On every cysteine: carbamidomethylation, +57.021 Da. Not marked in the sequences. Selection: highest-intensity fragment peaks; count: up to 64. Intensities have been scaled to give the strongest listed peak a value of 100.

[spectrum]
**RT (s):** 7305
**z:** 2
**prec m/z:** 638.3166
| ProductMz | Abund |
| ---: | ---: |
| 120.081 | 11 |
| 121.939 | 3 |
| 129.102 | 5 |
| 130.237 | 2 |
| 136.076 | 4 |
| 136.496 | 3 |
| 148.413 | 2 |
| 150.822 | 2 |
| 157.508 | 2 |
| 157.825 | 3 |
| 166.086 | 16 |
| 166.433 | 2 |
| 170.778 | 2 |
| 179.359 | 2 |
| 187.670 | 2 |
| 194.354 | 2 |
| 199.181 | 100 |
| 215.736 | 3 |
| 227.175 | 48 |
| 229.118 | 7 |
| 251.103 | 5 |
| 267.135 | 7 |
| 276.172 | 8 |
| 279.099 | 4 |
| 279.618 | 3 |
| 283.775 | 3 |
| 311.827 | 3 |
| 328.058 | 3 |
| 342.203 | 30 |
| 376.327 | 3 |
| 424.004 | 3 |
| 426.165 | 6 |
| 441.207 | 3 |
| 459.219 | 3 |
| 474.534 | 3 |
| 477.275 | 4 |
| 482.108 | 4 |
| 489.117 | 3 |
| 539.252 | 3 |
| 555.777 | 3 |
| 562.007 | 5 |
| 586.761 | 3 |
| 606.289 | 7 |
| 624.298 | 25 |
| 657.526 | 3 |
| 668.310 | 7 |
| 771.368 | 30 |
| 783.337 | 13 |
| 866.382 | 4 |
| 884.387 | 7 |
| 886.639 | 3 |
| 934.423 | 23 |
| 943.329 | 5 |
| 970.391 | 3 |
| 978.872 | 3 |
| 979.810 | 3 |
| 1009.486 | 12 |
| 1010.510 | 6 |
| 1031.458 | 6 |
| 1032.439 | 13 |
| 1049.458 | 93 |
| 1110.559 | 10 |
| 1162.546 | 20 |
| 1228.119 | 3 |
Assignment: LLDYFKNDTF (99%)
Formula: C61H86N12O18; Monoisotopic mass: 1274.6183 Da; Precursor mass error: +0.3 ppm; Matched intensity: 75%; Bonds covered: 7 of 9; Protein match: Ketol-acid reductoisomerase, mitochondrial (ILV5, P06168); Protein's organism: Saccharomyces cerevisiae; Residues the ladder does not order: K6-D8
Fragment annotation: Imm-F 120.081, Imm-Y 136.076, y1 166.086, a2 199.181, b2 227.175, int LD 229.118, int DY-CO 251.103, y2 267.135, int FK 276.172, int DY 279.099, b3 342.203, int DYF 426.165, int KNDT 459.219, int LDYF 539.252, b9²⁺ 555.777, y5-H2O 606.289, y5 624.298, y6 771.368, y7 934.423, y8-H2O 1031.458, y8-NH3 1032.439, y8 1049.458, y9 1162.546

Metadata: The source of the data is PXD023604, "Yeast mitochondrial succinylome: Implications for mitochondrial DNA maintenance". The sample under study is from Saccharomyces cerevisiae. Experimental condition: material: mitochondria (mitoplasts); genotype: wild type; extract: anti-succinyllysine enrichment. The enzyme used for digestion was trypsin. Recorded with HCD fragmentation (instrument: LTQ Orbitrap Elite).